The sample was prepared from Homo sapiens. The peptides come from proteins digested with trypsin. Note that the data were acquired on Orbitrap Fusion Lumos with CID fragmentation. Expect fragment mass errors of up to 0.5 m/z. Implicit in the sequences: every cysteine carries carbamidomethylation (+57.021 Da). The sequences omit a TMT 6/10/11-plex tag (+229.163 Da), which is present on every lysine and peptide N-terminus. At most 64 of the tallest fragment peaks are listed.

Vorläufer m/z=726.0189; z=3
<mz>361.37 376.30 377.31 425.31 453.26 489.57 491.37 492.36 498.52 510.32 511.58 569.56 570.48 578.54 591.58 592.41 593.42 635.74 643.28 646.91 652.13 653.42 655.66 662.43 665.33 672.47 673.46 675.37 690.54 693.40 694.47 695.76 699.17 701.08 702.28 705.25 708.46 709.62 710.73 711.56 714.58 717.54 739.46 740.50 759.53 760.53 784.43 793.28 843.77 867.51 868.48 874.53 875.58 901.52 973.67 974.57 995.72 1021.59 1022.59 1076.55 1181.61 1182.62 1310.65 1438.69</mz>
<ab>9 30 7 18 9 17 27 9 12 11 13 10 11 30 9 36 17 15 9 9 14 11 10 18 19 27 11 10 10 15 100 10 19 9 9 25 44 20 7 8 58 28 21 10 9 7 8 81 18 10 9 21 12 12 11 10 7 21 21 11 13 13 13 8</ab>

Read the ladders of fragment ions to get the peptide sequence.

Precursor: m/z 726.0189; charge: 3+; neutral mass: 2175.035 Da.

y series | from C-terminus | start H2O + H+ (19.018):
y1 376.30: +357.28 = K(+229.16)
y2 491.37: +115.07 = D
y3 592.41: +101.04 = T
y4 739.46: +147.05 = tentatively F, or M(+15.99)
y5 867.51: +128.05 = Q
y6 995.72: +128.21 = Q
Taking the last y ion from MH+ leaves 1180.32 = an unresolved gap

We read the b series from the N-terminus, starting from a proton (1.007):
b 672.47: +671.46 = an unresolved gap
b 759.53: +87.06 = S
b 874.53: +115.00 = D
b 1021.59: +147.06 = F
b 1181.61: +160.02 = C(+57.02)

Together the steps give [671.46]SDFCQQ[147.05]TDK, with each open stretch written as its mass.

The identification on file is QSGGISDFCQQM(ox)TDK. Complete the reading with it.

- (tmt)-QSGGI: calculated 671.381, observed 671.46
- M(ox): calculated 147.035, observed 147.05
Its calculated mass is 2175.034 Da, and the precursor gives 2175.035.

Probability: 0.99
Assigned peaks:
mz,ion
376.30,y1
377.31,y1 M+1
491.37,y2
492.36,y2 M+1
498.52,y6^2
511.58,b8^2
578.54,y7^2
591.58,b9^2
592.41,y3
593.42,y3 M+1
652.13,y8^2
655.66,b10^2
672.47,b5
673.46,b5 M+1
739.46,y4
740.50,y4 M+1
759.53,b6
793.28,b12^2
843.77,b13^2
867.51,y5
874.53,b7
875.58,b7 M+1
995.72,y6
1021.59,b8
1181.61,b9